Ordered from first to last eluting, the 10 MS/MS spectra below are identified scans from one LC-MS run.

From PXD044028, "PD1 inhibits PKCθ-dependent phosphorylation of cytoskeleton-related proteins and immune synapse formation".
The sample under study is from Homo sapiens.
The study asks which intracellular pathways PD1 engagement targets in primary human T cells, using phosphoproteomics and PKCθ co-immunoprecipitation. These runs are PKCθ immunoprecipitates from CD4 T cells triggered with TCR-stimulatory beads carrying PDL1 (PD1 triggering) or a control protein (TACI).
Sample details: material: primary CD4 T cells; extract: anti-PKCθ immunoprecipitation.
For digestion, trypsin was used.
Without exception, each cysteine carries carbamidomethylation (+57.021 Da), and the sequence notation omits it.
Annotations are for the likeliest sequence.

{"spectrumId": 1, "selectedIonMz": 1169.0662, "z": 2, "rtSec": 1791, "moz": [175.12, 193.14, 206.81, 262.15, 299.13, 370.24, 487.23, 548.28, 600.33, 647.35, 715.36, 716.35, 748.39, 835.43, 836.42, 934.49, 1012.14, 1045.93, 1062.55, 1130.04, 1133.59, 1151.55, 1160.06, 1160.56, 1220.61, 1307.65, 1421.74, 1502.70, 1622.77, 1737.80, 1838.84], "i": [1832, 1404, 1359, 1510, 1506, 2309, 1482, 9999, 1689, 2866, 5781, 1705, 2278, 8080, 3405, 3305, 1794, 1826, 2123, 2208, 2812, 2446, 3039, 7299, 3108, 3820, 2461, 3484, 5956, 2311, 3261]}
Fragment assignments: y1 (175.12) | y2 (262.15) | y5 (548.28) | y6 (647.35) | y7 (748.39) | y8 (835.43) | y9 (934.49) | y10 (1062.55) | y11 (1133.59) | y12 (1220.61) | y13 (1307.65) | y16 (1622.77) | y17 (1737.80) | y18 (1838.84) | b4 (370.24) | b6 (600.33) | b7 (715.36) | b15 (1502.70) | parent-H2O++ (1160.06) | parent-NH3++ (1160.56)
Proposed sequence: KGALETDNSNSSAQVSTVGQTSR
Match confidence: 99%
Mods: none; Backbone bonds with an ion: 15 of 22; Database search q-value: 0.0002

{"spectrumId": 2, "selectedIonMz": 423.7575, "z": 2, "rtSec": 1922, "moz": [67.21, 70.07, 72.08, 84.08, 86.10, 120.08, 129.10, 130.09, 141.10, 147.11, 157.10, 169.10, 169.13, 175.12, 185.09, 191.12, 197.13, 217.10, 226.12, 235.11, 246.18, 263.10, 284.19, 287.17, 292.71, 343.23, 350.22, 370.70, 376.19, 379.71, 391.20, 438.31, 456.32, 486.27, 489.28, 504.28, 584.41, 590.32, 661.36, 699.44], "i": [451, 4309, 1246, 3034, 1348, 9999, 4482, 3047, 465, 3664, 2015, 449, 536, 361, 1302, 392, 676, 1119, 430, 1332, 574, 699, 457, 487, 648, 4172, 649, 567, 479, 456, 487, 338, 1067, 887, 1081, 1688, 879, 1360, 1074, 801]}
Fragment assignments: y1 (147.11) | y2 (246.18) | y3 (343.23) | y4 (456.32) | y5 (584.41) | y5++ (292.71) | y6 (699.44) | y6++ (350.22) | b2 (263.10) | b3 (391.20) | b4 (504.28) | y1-H2O (129.10) | y1-NH3 (130.09) | y4-H2O (438.31) | y5-NH3++ (284.19) | b4-H2O (486.27) | a2 (235.11) | internal PV-CO (169.13) | internal PV (197.13) | immonium P (70.07) | immonium V (72.08) | immonium K-NH3 (84.08) | immonium L/I (86.10) | immonium F (120.08)
Proposed sequence: FDKLPVK
Match confidence: 99%
Mods: none; Backbone bonds with an ion: 6 of 6; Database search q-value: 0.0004

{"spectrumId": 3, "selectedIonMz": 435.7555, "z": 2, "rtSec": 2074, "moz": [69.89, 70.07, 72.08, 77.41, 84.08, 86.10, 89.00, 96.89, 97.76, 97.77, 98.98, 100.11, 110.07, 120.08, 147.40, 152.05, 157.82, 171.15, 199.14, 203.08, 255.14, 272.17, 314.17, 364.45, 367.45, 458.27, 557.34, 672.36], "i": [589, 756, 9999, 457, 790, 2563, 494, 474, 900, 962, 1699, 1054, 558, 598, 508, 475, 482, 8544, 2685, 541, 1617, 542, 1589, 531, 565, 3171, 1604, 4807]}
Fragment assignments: y2 (272.17) | y4 (458.27) | y5 (557.34) | y6 (672.36) | b2 (199.14) | b3 (314.17) | y2-NH3 (255.14) | a2 (171.15) | immonium P (70.07) | immonium V (72.08)
Proposed sequence: VVDVSVPR
Match confidence: 99%
Mods: none; Backbone bonds with an ion: 4 of 7; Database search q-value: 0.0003

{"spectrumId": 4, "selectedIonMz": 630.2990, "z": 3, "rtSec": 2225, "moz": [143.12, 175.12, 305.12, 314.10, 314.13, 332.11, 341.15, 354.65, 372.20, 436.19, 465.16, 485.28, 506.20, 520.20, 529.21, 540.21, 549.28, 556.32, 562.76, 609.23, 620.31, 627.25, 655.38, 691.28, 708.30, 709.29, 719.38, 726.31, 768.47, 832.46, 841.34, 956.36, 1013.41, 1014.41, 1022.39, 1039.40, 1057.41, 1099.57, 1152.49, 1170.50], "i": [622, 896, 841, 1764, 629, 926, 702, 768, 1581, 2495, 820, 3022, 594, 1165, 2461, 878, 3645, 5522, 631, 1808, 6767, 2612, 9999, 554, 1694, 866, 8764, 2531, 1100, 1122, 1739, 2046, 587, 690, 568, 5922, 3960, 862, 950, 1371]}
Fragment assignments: y1 (175.12) | y3 (436.19) | y4 (549.28) | y5 (620.31) | y6 (719.38) | y7 (832.46) | b5 (540.21) | b6 (627.25) | b6++ (314.13) | b7 (726.31) | b8 (841.34) | b9 (956.36) | b10 (1057.41) | b10++ (529.21) | b11 (1170.50) | y3-CH4SO (372.20) | y4-CH4SO (485.28) | y5-CH4SO (556.32) | y6-CH4SO (655.38) | y7-CH4SO (768.47) | y10-CH4SO (1099.57) | b6-H2O (609.23) | b6-H2O++ (305.12) | b7-H2O (708.30) | b7-NH3 (709.29) | b7-H2O++ (354.65) | b10-H2O (1039.40) | b10-H2O++ (520.20) | b11-H2O (1152.49) | internal DDT-H2O (314.10) | internal DDT (332.11)
Proposed sequence: HSNSNSVDDTIVALNM[Oxidation]R
Match confidence: 99%
Mods: oxidation on M16; Backbone bonds with an ion: 11 of 16; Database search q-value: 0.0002

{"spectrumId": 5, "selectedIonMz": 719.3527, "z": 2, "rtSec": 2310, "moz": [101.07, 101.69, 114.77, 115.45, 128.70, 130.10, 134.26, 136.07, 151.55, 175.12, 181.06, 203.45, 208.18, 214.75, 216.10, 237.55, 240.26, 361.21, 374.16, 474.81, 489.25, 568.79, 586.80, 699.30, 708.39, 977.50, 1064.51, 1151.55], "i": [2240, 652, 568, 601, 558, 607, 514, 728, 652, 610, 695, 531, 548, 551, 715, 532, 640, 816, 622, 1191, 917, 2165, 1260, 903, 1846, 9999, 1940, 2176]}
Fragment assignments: y1 (175.12) | y3 (361.21) | y6 (708.39) | y9 (977.50) | y9++ (489.25) | y10 (1064.51) | y11 (1151.55) | b4 (374.16) | internal SQ (216.10) | immonium Q (101.07)
Proposed sequence: ASQSSPGDFSISVR
Match confidence: 90%
Mods: none; Backbone bonds with an ion: 6 of 13; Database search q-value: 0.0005

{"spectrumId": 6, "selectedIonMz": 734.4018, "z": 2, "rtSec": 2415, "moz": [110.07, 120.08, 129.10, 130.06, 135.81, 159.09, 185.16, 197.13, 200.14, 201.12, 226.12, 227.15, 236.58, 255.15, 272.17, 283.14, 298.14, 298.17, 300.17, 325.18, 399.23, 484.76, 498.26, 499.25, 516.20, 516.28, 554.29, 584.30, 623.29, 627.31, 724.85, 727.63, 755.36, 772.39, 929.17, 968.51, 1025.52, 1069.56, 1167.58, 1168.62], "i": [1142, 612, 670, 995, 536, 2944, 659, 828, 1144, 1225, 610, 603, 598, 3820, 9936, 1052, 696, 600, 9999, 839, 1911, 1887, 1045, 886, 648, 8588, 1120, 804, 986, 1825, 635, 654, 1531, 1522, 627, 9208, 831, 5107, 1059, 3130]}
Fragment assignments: y5 (516.28) | y7 (772.39) | y9 (968.51) | y9++ (484.76) | y10 (1069.56) | y11 (1168.62) | b2 (300.17) | b3 (399.23) | y1-H2O (129.10) | y5-H2O (498.26) | y5-NH3 (499.25) | y6-NH3 (627.31) | y7-NH3 (755.36) | a2 (272.17) | internal PV (197.13) | internal VT (201.12) | internal QP (226.12) | internal VTP (298.17) | internal PVQ (325.18) | immonium W (159.09)
Proposed sequence: WLVTPVQQPGTNK
Match confidence: 90%
Mods: none; Backbone bonds with an ion: 5 of 12; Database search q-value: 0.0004

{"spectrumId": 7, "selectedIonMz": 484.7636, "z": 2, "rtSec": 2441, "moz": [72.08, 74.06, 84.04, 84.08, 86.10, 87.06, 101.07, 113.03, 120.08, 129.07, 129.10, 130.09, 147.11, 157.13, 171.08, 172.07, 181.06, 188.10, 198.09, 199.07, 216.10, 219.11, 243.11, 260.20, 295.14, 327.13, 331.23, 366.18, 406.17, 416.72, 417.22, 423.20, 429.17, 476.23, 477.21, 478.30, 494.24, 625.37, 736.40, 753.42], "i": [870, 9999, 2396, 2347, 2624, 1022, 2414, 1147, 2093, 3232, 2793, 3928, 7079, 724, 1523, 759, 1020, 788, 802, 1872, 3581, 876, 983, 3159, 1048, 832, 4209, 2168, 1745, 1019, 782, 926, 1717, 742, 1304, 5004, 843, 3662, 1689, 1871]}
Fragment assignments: y1 (147.11) | y2 (260.20) | y3 (331.23) | y4 (478.30) | y5 (625.37) | y6 (753.42) | b2 (216.10) | y1-H2O (129.10) | y1-NH3 (130.09) | y6-NH3 (736.40) | b2-H2O (198.09) | b2-NH3 (199.07) | b3-NH3 (327.13) | a1 (74.06) | a2 (188.10) | internal FA (219.11) | internal NQ (243.11) | internal FF (295.14) | internal FFA (366.18) | internal QFF (423.20) | internal QFFA (494.24) | immonium Q-NH3 (84.04) | immonium K-NH3 (84.08) | immonium L/I (86.10) | immonium N (87.06) | immonium Q (101.07) | immonium F (120.08)
Proposed sequence: TNQFFAIK
Match confidence: 99%
Mods: none; Backbone bonds with an ion: 6 of 7; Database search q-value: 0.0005

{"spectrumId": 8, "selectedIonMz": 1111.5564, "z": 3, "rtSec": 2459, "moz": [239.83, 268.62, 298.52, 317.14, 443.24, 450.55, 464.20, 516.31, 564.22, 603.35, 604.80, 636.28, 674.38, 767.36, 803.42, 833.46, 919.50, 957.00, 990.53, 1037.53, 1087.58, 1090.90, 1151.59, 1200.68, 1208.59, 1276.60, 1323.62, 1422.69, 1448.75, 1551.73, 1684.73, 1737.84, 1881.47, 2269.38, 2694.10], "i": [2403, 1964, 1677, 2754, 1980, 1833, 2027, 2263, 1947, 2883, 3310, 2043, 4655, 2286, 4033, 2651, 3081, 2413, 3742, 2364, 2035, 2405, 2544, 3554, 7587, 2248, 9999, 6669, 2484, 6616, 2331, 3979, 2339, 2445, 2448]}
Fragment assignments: y5 (516.31) | y6 (603.35) | y7 (674.38) | y8 (803.42) | y10 (1037.53) | y11 (1151.59) | y12 (1208.59) | y12++ (604.80) | y13 (1323.62) | y14 (1422.69) | y15 (1551.73) | y17 (1737.84) | b9 (919.50) | b10 (990.53) | b11 (1087.58) | b12 (1200.68) | y15-H2O++ (767.36) | internal SQT (317.14)
Proposed sequence: LVSQTGPVHAPIFTM[Oxidation]SVEVDGNSFEASGPSKK
Match confidence: 90%
Mods: oxidation on M15; Backbone bonds with an ion: 15 of 31; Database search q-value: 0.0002

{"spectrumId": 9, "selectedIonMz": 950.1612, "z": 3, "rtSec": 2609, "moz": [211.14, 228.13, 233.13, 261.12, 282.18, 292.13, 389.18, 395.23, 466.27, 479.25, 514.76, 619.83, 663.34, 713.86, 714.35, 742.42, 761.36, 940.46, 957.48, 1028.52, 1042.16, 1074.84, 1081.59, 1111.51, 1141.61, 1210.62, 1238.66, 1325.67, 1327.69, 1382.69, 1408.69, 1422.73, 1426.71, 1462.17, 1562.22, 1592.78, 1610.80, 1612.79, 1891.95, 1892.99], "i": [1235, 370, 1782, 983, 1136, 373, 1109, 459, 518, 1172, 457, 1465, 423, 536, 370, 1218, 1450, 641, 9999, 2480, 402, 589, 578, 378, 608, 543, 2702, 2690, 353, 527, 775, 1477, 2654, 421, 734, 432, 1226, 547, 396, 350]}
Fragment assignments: y6 (761.36) | y8 (957.48) | y8++ (479.25) | y9 (1028.52) | y9++ (514.76) | y10 (1141.61) | y11 (1238.66) | y11++ (619.83) | y13 (1422.73) | b7 (742.42) | b10 (1081.59) | b11 (1210.62) | b12 (1325.67) | b12++ (663.34) | b13 (1426.71) | b13++ (713.86) | b15 (1610.80) | b18 (1891.95) | y8-NH3 (940.46) | b13-H2O (1408.69) | b15-H2O (1592.78) | internal PL (211.14) | internal VQ (228.13) | internal PLA (282.18) | internal PSPL (395.23) | internal PSPLA (466.27)
Proposed sequence: TGVQSLRPLEEDTPSPLAPVSQQGWR
Match confidence: 90%
Mods: none; Backbone bonds with an ion: 10 of 25; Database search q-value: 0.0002

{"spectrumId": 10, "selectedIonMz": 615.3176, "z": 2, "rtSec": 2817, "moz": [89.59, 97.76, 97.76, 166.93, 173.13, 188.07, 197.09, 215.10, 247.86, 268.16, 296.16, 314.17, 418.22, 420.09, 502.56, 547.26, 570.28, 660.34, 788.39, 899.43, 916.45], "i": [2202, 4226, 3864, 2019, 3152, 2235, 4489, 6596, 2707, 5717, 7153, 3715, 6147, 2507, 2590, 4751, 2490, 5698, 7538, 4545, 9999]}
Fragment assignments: y5 (660.34) | y6 (788.39) | y7 (916.45) | b3 (314.17) | b5 (570.28) | y7-NH3 (899.43) | b3-H2O (296.16)
Proposed sequence: LAEQQRAEER
Match confidence: 85%
Mods: none; Backbone bonds with an ion: 3 of 9; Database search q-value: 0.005